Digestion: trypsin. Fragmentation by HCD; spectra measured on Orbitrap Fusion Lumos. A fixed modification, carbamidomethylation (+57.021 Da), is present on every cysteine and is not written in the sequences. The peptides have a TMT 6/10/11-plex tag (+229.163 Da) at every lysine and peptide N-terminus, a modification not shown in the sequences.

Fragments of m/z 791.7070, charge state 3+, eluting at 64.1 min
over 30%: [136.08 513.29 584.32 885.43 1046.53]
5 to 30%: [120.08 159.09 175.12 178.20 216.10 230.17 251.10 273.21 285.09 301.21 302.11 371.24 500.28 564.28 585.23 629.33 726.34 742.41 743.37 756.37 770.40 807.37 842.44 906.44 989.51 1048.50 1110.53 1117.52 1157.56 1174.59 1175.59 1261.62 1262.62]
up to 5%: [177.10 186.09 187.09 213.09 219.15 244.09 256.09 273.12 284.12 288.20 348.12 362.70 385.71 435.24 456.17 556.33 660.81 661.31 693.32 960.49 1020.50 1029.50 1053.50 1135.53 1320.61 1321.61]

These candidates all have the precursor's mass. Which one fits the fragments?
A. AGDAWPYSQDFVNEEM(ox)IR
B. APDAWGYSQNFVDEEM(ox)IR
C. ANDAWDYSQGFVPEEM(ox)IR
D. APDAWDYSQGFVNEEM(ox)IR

Answer: D (APDAWDYSQGFVNEEM(ox)IR). The counts of b and y ions that match are 10 for A, 9 for B, 6 for C and 17 for D.

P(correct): 0.99
Fragment annotation: F immonium 120.08, Y immonium 136.08, W immonium 159.09, y(1) 175.12, internal QG 186.09, internal PD 213.09, internal SQ 216.10, cleaved tag 230.17, internal NE 244.09, internal YS 251.10, internal SQG 273.12, a(1) 273.21, internal PDA 284.12, y(2) 288.20, b(1) 301.21, internal WD 302.11, y(3)-64 371.24, y(3) 435.24, y(4)-64 500.28, b(3) 513.29, a(4) 556.33, y(4) 564.28, b(4) 584.32, internal PDAWD 585.23, y(5)-64 629.33, y(5) 693.32, a(5) 742.41, y(6)-64 743.37, b(5) 770.40, y(6) 807.37, y(7)-64 842.44, b(6) 885.43, y(7) 906.44, y(8)-64 989.51, a(7) 1020.50, y(9)-64 1046.53, b(7) 1048.50, y(8) 1053.50, y(9) 1110.53, b(8)-18 1117.52, b(8) 1135.53, y(10)-64 1174.59, y(10)-64+i 1175.59, y(11)-64 1261.62, y(11)-64+i 1262.62, b(10) 1320.61, b(10)+i 1321.61